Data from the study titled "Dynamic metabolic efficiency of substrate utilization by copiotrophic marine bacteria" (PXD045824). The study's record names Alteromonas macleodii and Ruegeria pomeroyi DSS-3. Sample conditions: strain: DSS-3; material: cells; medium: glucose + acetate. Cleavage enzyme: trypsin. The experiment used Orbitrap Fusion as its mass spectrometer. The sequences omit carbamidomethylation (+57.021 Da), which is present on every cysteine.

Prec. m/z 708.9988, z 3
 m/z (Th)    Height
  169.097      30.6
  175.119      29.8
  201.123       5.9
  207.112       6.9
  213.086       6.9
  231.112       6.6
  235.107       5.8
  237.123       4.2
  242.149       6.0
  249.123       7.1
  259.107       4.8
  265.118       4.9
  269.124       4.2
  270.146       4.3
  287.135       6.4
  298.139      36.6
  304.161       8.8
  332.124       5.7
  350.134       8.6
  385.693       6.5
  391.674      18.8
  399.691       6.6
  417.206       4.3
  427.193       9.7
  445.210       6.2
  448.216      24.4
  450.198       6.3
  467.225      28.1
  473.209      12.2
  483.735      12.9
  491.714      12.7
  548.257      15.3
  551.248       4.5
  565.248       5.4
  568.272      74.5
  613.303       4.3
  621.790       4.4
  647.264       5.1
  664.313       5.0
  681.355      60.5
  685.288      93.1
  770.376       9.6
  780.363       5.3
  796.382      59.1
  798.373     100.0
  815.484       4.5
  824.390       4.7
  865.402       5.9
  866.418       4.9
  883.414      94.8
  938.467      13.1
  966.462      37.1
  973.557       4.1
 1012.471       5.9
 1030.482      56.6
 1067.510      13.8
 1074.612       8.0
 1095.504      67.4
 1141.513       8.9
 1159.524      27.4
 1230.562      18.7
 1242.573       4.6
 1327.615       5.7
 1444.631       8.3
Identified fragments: 169.097 [internal-PA], 175.119 [y1], 207.112 [internal-FS-CO], 213.086 [internal-PD], 235.107 [internal-FS], 237.123 [internal-TY-CO], 265.118 [internal-TY], 287.135 [y2-NH3], 298.139 [internal-PAE], 304.161 [y2], 332.124 [internal-FSD-H2O], 350.134 [internal-FSD], 399.691 [b8^2], 445.210 [internal-PAEF], 448.216 [b9^2], 450.198 [y3-NH3], 467.225 [y3], 473.209 [b5], 483.735 [b10^2], 548.257 [b11^2], 551.248 [y4-NH3], 568.272 [y4], 621.790 [b12^2], 647.264 [internal-PAEFSD], 664.313 [y11^2], 681.355 [y5], 685.288 [b7], 770.376 [a8], 780.363 [b8-H2O], 796.382 [y6], 798.373 [b8], 865.402 [y7-H2O], 883.414 [y7], 938.467 [a10], 966.462 [b10], 1012.471 [y8-H2O], 1030.482 [y8], 1067.510 [a11], 1095.504 [b11], 1141.513 [y9-H2O], 1159.524 [y9], 1230.562 [y10], 1242.573 [b12], 1327.615 [y11], 1444.631 [b14]
Interpretation: GGSDRPDLPAEFSDITYER, almost certain
Modified residues: none
Chemical formula: C91H137N25O34
Monoisotopic mass: 2123.9760 Da
Share of listed intensity explained: 89%
Bond coverage: 13 of 18
From protein: Peptidyl-prolyl cis-trans isomerase (SPO2233, Q5LR96)
Observed mass: 2123.975 Da
Residues whose order the peaks leave open: G1-R5, P6-D7